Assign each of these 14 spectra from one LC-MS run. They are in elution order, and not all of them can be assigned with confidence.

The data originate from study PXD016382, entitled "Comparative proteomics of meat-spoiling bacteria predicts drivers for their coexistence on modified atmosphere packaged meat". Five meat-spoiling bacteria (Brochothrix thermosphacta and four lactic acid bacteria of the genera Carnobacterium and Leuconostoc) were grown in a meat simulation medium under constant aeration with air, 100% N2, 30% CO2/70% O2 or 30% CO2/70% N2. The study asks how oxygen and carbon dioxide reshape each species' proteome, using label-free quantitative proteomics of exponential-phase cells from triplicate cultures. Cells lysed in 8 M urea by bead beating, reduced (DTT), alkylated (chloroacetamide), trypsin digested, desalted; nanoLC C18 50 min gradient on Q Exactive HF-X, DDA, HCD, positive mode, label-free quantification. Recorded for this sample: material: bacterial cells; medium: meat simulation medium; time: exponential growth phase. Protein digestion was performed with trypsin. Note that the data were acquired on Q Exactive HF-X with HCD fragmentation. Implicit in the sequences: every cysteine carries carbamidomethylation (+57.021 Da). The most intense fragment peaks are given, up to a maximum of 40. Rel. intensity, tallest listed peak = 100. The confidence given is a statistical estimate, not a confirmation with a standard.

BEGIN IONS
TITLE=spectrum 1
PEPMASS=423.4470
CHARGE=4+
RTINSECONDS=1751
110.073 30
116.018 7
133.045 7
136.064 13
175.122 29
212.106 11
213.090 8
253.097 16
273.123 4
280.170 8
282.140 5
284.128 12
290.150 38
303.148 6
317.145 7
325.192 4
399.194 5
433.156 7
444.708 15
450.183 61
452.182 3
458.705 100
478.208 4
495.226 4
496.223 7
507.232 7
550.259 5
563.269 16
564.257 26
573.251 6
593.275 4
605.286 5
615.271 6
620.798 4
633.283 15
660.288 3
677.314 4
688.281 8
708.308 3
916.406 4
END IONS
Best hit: HDVGSHPDAPNLCDR with an M+1 precursor - 0.99
Modifications: only the fixed ones
Monoisotopic mass: 1688.7325 Da
Taxon: Carnobacterium divergens
Marked peaks: 458.705 b9^2, 450.183 y3, 290.150 y2, 110.073 Imm-H, 175.122 y1, 564.257 b11^2, 253.097 b2, 563.269 y4, 633.283 b6, 284.128 internal-PDA, 212.106 internal-PN, 213.090 internal-PD, 317.145 b6^2, 507.232 b10^2, 433.156 y3-17, 496.223 b5, 133.045 Imm-C(cam), 615.271 b6-18, 605.286 a6, 282.140 y4^2, 620.798 b12^2, 273.123 y2-17, 916.406 b9, 495.226 internal-PDAPN, 677.314 y5, 325.192 internal-PNL, 478.208 b5-18, 660.288 y5-17

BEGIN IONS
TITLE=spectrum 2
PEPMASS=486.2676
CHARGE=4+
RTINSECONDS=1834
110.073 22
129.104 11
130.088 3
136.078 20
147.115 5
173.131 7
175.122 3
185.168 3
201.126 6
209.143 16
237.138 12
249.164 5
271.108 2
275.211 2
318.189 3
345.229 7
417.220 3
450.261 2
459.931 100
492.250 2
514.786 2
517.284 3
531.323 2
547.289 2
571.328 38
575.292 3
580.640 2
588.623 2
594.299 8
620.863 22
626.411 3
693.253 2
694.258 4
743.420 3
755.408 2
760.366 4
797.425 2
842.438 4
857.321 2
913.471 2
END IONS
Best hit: ISPDKTLNGTASSTYEKK with an M+2 precursor - 0.80 / ISPDKTLN[+0.9840]GTASSTYEKK with an M+1 precursor - 0.10
Either deamidation, or the instrument picked a heavier isotope.
Taxon: Carnobacterium divergens
Marked peaks (best match): 136.078 Imm-Y, 129.104 y1-18, 173.131 a2, 201.126 b2, 147.115 y1, 842.438 y7, 130.088 y1-17, 913.471 y8, 275.211 y2, 580.640 y16^3, 755.408 y6

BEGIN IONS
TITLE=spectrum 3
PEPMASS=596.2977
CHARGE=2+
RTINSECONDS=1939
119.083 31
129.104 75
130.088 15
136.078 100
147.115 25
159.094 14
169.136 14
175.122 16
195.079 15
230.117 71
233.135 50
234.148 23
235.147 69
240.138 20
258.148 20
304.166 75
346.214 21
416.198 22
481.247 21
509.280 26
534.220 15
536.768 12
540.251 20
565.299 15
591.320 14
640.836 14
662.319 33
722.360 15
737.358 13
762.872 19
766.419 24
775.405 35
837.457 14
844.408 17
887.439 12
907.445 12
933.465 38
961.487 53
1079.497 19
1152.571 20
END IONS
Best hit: TQWLKDDER with an M+1 precursor - 0.90
Modifications: none
Monoisotopic mass: 1189.5728 Da
Marked peaks: 304.166 y2, 230.117 b2, 961.487 y7, 775.405 y6, 662.319 y5, 416.198 b3, 481.247 y7^2, 175.122 y1, 534.220 y4, 159.094 Imm-W, 887.439 b7, 536.768 y8-17^2

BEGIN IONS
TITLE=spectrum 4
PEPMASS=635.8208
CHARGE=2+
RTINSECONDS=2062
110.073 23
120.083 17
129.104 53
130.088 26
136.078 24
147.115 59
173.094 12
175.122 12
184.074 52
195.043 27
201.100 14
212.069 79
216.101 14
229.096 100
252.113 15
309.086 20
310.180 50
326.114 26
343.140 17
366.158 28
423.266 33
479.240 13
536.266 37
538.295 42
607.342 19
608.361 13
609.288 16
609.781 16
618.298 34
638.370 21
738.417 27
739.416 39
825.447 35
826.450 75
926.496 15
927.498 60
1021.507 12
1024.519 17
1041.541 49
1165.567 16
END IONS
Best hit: NNNTSTVDLYK with an M+2 precursor - 0.99
Modifications: none
Monoisotopic mass: 1267.6044 Da
Marked peaks: 229.096 b2, 212.069 b2-17, 826.450 y7 13C, 927.498 y8 13C, 147.115 y1, 129.104 y1-18, 310.180 y2, 538.295 y4, 739.416 y6 13C, 825.447 y7, 423.266 y3, 738.417 y6, 326.114 b3-17, 130.088 y1-17, 136.078 Imm-Y, 343.140 b3, 926.496 y8, 201.100 a2, 216.101 internal-NT

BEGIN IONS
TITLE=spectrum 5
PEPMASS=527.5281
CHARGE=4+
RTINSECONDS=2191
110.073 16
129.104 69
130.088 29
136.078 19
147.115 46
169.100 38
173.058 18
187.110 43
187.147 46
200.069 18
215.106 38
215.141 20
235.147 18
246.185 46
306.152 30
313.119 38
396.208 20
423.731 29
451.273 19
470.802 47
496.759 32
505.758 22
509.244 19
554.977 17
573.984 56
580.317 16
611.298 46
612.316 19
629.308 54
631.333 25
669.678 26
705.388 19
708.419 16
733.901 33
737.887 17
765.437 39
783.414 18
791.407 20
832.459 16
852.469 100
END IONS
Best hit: VDGDGPVGHIVVDSNGRGEVK with an M+1 precursor - 0.99
Modifications: none
Monoisotopic mass: 2105.0501 Da
Taxon: Carnobacterium divergens
Marked peaks: 129.104 y1-18, 573.984 y17^3, 246.185 y2, 147.115 y1, 187.110 a2, 215.106 b2, 733.901 y14^2, 130.088 y1-17, 423.731 y8^2, 669.678 y20^3, 631.333 y19^3, 705.388 y13^2, 554.977 y16^3, 580.317 y11^2, 110.073 Imm-H

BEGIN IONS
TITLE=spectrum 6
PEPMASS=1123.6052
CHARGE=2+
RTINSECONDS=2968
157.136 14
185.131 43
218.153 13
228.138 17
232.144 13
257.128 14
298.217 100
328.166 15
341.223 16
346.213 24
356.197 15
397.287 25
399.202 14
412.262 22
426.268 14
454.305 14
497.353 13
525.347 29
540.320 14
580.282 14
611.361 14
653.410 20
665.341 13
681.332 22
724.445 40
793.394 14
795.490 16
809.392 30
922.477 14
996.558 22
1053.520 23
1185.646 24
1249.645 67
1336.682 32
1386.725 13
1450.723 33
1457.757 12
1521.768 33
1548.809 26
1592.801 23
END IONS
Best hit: AILVGAQAANSPVMIQTSM[+15.9949]GAAK with an M+1 precursor - 0.99
Modifications: oxidation on M19
Monoisotopic mass: 2244.1606 Da
Taxon: Carnobacterium divergens
Marked peaks: 298.217 b3, 1249.645 y12, 185.131 b2, 724.445 b8, 1450.723 y14, 1521.768 y15, 1336.682 y13, 809.392 y8, 525.347 b6, 397.287 b4, 1185.646 y12-64, 346.213 y4, 1592.801 y16, 1053.520 y10, 996.558 b11, 681.332 y7, 653.410 b7, 228.138 internal-VGA, 795.490 b9, 341.223 internal-LVGA, 328.166 internal-GAQA, 356.197 internal-VGAQ, 922.477 y9, 157.136 a2, 454.305 b5, 580.282 y6, 257.128 internal-GAQ, 1386.725 y14-64, 497.353 a6, 218.153 y2, 1457.757 y15-64

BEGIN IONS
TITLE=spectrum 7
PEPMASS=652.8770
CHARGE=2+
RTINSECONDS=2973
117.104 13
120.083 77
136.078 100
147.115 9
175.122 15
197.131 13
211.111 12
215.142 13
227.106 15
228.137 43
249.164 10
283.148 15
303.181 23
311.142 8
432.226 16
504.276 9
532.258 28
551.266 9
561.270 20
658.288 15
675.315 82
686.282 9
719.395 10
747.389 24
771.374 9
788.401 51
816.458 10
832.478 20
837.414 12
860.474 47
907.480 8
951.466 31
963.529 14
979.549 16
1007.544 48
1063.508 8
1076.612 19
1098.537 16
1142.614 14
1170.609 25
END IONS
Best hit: VQLFVENEVVK with an M+1 precursor - 0.80 / something else - 0.20
Marked peaks: 120.083 Imm-F, 228.137 b2, 1076.612 y9, 963.529 y8, 211.111 b2-17, 816.458 y7, 147.115 y1

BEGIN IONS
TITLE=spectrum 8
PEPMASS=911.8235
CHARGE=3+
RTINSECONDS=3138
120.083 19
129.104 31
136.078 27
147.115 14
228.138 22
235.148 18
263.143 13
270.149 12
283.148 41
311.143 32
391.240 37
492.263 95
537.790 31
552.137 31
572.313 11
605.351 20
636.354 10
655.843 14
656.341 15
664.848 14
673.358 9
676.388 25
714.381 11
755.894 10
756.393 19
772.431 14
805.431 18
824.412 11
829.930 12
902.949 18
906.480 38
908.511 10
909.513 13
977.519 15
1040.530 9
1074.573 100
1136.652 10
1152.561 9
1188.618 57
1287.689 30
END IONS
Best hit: TVKDTQVGDTITSVVNPATEALPGYR with an M+1 precursor - 0.90
Modifications: none
Monoisotopic mass: 2731.4028 Da
Taxon: Carnobacterium divergens
Marked peaks: 1074.573 y10, 492.263 y4, 1188.618 y11, 906.480 y8, 537.790 y10^2, 1287.689 y12, 136.078 Imm-Y, 676.388 y6, 228.138 internal-QV, 605.351 y5, 805.431 y7, 977.519 y9, 772.431 b7, 664.848 b13-18^2, 270.149 internal-PAT, 714.381 b14-18^2, 673.358 b6

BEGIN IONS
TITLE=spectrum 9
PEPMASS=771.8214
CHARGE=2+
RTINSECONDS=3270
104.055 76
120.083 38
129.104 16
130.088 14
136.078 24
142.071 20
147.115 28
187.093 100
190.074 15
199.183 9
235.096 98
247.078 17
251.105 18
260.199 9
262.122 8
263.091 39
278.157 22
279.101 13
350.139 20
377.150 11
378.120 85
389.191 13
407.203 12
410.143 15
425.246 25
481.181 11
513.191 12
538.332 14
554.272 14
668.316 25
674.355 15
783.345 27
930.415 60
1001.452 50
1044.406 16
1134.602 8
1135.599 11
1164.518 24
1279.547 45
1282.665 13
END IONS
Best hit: MMDYAFDNFEMK with an M+1 precursor - 0.99
Modifications: none
Monoisotopic mass: 1540.6037 Da
Taxon: Carnobacterium divergens
Marked peaks: 235.096 a2, 378.120 b3, 104.055 Imm-M, 930.415 y7, 1001.452 y8, 1279.547 y10, 263.091 b2, 120.083 Imm-F, 147.115 y1, 783.345 y6, 668.316 y5, 136.078 Imm-Y, 1164.518 y9, 278.157 y2, 350.139 internal-DYA, 251.105 internal-DY-28, 247.078 internal-MD, 129.104 y1-18, 410.143 internal-MDY, 554.272 y4, 130.088 y1-17, 389.191 y3-18, 279.101 internal-DY, 407.203 y3, 481.181 internal-MDYA, 377.150 internal-FDN, 262.122 internal-NF

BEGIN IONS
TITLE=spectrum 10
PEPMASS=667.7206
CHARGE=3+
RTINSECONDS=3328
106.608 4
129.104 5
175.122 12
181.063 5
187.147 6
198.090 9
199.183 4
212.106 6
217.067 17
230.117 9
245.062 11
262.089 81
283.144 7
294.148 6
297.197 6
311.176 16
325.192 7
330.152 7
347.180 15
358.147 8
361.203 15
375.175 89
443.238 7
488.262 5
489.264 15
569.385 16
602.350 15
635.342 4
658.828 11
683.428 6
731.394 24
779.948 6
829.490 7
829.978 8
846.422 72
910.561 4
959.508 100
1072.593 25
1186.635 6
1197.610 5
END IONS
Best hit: GATIVDLEKYNLNPALIR with an M+1 precursor - 0.90
Modifications: none
Monoisotopic mass: 1999.1102 Da
Marked peaks: 1072.593 b10-18, 569.385 y5, 175.122 y1, 230.117 b3, 325.192 b4-18, 1186.635 b11-18, 683.428 y6, 779.948 y13^2, 212.106 b3-18, 910.561 y8

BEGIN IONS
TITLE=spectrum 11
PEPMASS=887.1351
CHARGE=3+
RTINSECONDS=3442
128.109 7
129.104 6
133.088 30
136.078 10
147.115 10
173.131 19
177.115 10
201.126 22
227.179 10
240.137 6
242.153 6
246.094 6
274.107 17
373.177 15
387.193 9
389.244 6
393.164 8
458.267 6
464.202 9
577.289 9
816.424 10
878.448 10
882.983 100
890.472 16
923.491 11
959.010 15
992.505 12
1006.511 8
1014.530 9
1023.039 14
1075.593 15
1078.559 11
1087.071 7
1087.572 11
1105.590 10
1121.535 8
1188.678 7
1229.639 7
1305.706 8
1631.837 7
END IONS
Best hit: VTGDLQQATIYYSILSDKASDLEK with an M+1 precursor - 0.65 / VTGDLQQATIYYSILSDKASDIEK with an M+1 precursor - 0.35
The I/L forms fit the peaks equally well.
Marked peaks (best match): 201.126 b2, 173.131 a2, 274.107 internal-TGD, 959.010 y17^2, 373.177 b4, 1023.039 y18^2, 992.505 y9, 923.491 y16^2, 1087.572 y10-18, 1078.559 y19-17^2, 1105.590 y10, 227.179 internal-IL, 816.424 y14^2, 147.115 y1, 136.078 Imm-Y, 387.193 internal-TGDL, 1014.530 y18-17^2, 1305.706 y12, 1087.071 y19^2, 1631.837 y14, 1229.639 y22^2, 240.137 b3-18, 389.244 y3, 129.104 y1-18, 242.153 internal-LQ

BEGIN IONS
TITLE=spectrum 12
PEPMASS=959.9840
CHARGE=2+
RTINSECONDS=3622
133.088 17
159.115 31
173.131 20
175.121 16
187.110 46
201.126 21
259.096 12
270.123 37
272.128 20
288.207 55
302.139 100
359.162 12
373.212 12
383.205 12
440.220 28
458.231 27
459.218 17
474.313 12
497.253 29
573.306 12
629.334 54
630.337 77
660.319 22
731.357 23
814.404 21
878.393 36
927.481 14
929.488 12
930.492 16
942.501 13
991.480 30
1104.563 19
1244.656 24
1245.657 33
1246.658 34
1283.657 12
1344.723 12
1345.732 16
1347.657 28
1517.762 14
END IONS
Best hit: SVDVGINELIM[+15.9949]AYNLHN with an M+1 precursor - 0.99
Modifications: oxidation on M11
Monoisotopic mass: 1916.9302 Da
Marked peaks: 302.139 b3, 187.110 b2, 270.123 y2, 878.393 y7, 159.115 a2, 991.480 y8, 497.253 y4, 440.220 b5-18, 1347.657 y11, 458.231 b5, 731.357 y6, 660.319 y5, 814.404 b8, 272.128 internal-DVG, 1104.563 y9, 1517.762 y13, 927.481 y8-64, 383.205 y3, 1283.657 y11-64

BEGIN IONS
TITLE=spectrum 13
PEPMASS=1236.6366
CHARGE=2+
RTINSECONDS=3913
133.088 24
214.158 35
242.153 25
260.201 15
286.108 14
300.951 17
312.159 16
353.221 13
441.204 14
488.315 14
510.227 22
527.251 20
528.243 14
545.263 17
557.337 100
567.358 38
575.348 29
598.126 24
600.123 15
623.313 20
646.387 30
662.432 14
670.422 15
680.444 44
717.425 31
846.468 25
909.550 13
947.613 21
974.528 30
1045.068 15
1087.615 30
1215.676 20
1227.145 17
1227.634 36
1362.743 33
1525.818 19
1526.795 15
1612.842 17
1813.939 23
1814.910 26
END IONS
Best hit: QISESISNSYFQLQEAASDILK with an M+1 precursor - 0.90 / QISESISN[+0.9840]SYFQLQEAASDILK - 0.05
Either deamidation, or the instrument picked a heavier isotope.
Modifications: none
Monoisotopic mass: 2470.2227 Da
Taxon: Carnobacterium divergens
Marked peaks (best match): 557.337 y5-18, 1227.634 p-17^2, 214.158 a2, 1362.743 y12, 717.425 y7, 646.387 y6, 1087.615 y10, 974.528 y9, 575.348 y5, 242.153 b2, 846.468 y8, 1215.676 y11, 527.251 b5-18, 1525.818 y13, 545.263 b5, 1612.842 y14, 312.159 b3-17, 260.201 y2, 441.204 b4-17, 488.315 y4, 528.243 b5-17

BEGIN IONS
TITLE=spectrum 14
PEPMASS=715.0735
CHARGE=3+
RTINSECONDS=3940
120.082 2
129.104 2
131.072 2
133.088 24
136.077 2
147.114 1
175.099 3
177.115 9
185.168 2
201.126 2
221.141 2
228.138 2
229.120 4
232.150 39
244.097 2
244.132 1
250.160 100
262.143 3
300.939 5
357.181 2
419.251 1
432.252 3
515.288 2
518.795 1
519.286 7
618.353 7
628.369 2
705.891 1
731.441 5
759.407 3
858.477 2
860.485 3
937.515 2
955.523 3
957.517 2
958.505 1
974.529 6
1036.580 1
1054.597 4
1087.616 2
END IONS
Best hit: IDGTKLPETVLNELVSGIDK with an M+2 precursor - 0.99
Modifications: none
Monoisotopic mass: 2140.1627 Da
Taxon: Carnobacterium divergens
Marked peaks: 519.286 y5, 618.353 y6, 974.529 y9, 731.441 y7, 1054.597 b10, 229.120 b2, 262.143 y2, 860.485 y8, 432.252 y4, 955.523 b9, 1087.616 y10, 628.369 b6, 201.126 a2, 129.104 y1-18, 937.515 b9-18, 357.181 internal-LNE, 515.288 b5, 1036.580 b10-18, 705.891 b13^2, 244.132 y2-18, 147.114 y1, 518.795 b10-18^2